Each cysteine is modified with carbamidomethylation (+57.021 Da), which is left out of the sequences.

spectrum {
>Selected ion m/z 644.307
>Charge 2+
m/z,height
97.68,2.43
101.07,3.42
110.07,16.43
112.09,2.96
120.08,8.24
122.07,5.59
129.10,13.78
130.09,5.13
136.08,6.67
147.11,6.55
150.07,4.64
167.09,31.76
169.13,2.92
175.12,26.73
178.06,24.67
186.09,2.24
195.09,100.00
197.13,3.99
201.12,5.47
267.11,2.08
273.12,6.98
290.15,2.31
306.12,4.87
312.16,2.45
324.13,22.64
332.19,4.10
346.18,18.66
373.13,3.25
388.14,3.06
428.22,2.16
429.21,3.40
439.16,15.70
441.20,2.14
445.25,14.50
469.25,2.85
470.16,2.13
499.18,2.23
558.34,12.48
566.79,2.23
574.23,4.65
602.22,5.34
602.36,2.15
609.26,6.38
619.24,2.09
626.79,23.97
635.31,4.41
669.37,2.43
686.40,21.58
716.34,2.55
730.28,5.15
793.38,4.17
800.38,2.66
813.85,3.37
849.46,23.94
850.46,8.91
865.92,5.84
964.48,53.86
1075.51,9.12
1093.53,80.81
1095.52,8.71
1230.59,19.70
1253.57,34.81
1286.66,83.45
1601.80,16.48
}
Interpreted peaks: 175.12 = y1 +R, 346.18 = y3 +GN, 445.25 = y4 +V, 558.34 = y5 +I, 686.40 = y6 +Q, 849.46 = y7 +Y, 964.48 = y8 +D, 1093.53 = y9 +E, 1230.59 = y10 +H, 195.09 = b2 +GH, 324.13 = b3 +E, 439.16 = b4 +D, 602.22 = b5 +Y, 730.28 = b6 +Q, 428.22 = y4-17, 669.37 = y6-17, 1075.51 = y9-18, 306.12 = b3-18, 167.09 = a2, 635.31 = parent-18(2+), 267.11 = internal-HE, 101.07 = Imm-Q, 110.07 = Imm-H, 112.09 = Imm-R-17, 136.08 = Imm-Y
Interpretation: GHEDYQIVGNR
Probability: 0.99
Formula: C54H82N18O19; Explained intensity: 60%; Bonds covered: 9 of 10; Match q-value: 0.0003

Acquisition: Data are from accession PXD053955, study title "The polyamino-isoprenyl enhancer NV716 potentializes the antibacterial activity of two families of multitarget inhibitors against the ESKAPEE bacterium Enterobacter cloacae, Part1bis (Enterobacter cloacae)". Species: Enterobacter cloacae. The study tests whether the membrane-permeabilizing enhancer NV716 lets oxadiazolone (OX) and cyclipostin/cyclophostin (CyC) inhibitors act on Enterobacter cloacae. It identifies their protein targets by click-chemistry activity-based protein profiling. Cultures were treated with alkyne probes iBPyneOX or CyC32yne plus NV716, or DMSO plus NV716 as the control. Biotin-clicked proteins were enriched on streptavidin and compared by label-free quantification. Conditions of this sample: strain: ATCC 23355; material: cell lysate; extract: streptavidin enrichment of click-labelled proteins. Protease for the digest: trypsin. For these measurements the instrument was Q Exactive Plus. Charge deconvolution was applied to those fragments whose charge was readable.